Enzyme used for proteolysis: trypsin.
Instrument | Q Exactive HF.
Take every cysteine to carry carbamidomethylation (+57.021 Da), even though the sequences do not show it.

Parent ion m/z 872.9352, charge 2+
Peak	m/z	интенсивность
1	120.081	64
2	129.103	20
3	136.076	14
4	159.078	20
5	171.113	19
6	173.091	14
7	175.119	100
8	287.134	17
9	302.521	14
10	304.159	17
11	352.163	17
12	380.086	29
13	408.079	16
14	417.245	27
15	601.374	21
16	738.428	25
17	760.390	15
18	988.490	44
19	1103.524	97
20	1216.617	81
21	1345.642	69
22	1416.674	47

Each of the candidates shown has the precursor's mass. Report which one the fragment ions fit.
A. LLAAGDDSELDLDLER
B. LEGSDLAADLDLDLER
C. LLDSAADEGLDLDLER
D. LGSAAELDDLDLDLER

D
The number of matched b and y ions is 4 for A, 5 for B, 4 for C and 10 for D.

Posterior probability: 99%
Matched peaks: 175.119 (y1+), 1103.524 (y9+), 1216.617 (y10+), 1345.642 (y11+), 1416.674 (y12+), 988.490 (y8+), 417.245 (y3+), 159.078 (int SA), 171.113 (b2+), 304.159 (y2+), 287.134 (y2-NH3+), 760.390 (y6+)